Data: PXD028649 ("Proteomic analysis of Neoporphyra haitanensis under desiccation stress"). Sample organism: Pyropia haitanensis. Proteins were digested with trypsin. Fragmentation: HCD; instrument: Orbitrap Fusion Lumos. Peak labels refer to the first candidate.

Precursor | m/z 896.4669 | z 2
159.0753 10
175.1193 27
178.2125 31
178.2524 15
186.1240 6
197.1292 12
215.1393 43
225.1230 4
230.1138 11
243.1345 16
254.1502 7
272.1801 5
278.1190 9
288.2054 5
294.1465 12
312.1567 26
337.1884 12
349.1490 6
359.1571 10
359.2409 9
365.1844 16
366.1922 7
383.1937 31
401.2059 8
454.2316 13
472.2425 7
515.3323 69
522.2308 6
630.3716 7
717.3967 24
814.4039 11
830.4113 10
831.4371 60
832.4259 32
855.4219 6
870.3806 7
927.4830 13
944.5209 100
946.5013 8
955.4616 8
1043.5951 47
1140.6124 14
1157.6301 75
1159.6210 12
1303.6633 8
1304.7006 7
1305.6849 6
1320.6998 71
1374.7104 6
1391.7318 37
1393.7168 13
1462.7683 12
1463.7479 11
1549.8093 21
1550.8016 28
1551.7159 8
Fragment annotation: 944.5209 y9, 1157.6301 y11, 1320.6998 y12, 515.3323 y5, 831.4371 y8, 1043.5951 y10, 215.1393 a2, 1391.7318 y13, 383.1937 b4-H2O, 1550.8016 y15 isotope, 175.1193 y1, 312.1567 b3-H2O, 717.3967 y7, 1549.8093 y15, 243.1345 b2, 1140.6124 y11-NH3, 454.2316 b5-H2O, 927.4830 y9-NH3, 1462.7683 y14, 814.4039 y8-NH3, 230.1138 internal SAA, 159.0753 internal SA, 830.4113 b8-H2O, 359.1571 internal SDGV, 359.2409 y3, 1303.6633 y12-NH3, 401.2059 b4, 472.2425 b5, 630.3716 y6, 1374.7104 y13-NH3, 288.2054 y2, 225.1230 b2-H2O
Call: EISAAYNVLNSDGVALR
Estimated probability: 0.99
Next best: -
Mods: none | Formula: C77H126N22O27 | Monoisotopic mass: 1790.9163 Da | Explained intensity: 76% | Backbone bonds with an ion: 14 of 16 | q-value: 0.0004 | Neutral mass: 1790.919 Da | Residues whose order the peaks leave open: E1-I2, G13-V14